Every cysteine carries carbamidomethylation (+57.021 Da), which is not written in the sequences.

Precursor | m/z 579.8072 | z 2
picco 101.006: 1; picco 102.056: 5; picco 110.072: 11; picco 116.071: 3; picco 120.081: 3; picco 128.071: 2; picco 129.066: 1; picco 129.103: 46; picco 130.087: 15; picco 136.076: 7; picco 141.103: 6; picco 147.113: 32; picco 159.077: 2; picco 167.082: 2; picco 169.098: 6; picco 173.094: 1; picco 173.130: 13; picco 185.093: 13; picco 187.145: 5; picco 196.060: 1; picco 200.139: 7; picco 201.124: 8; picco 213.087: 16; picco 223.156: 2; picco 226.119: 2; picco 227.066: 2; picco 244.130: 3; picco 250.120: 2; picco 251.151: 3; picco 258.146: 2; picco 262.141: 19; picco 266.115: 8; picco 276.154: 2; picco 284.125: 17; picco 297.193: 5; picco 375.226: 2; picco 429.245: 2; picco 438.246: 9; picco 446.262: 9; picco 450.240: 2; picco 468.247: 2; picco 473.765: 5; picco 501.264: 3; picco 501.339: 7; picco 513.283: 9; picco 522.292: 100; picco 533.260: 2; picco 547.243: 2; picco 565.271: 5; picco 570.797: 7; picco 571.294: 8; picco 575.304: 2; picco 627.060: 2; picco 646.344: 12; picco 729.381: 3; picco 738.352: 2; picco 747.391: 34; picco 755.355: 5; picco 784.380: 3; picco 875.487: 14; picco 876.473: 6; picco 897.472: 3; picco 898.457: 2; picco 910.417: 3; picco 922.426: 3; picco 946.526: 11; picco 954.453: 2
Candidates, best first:
- DPAKTAEALDK, confident
Mods: none
Molecular formula: C49H83N13O19
Calculated mass: 1157.5928 Da
Mass error: +6.1 ppm
Intensity explained: 78%
Bond coverage: 10 of 10
From protein: Long-chain-fatty-acid--CoA ligase 1 (ACSL1, P33121)
Residues: 522-532
Protein's organism: Homo sapiens
Stretches of unproven order: none
Labelled peaks:
* 147.113 = y1
* 262.141 = y2
* 375.226 = y3
* 446.262 = y4
* 575.304 = y5
* 646.344 = y6
* 747.391 = y7
* 875.487 = y8
* 438.246 = y8^2
* 946.526 = y9
* 473.765 = y9^2
* 522.292 = y10^2
* 213.087 = b2
* 284.125 = b3
* 784.380 = b8
* 897.472 = b9
* 129.103 = y1-H2O
* 130.087 = y1-NH3
* 244.130 = y2-H2O
* 729.381 = y7-H2O
* 429.245 = y8-H2O^2
* 513.283 = y10-H2O^2
* 266.115 = b3-H2O
* 185.093 = a2
* 570.797 = precursor-H2O^2
* 571.294 = precursor-NH3^2
* 141.103 = int. PA-CO
* 169.098 = int. PA
* 173.094 = int. TA
* 200.139 = int. AK
* 297.193 = int. PAK
* 102.056 = E immonium

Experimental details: Sample organism: Homo sapiens. Sample conditions: method: Q Exactive, LC-MS/MS. Digestion: trypsin. Precursors were fragmented using HCD.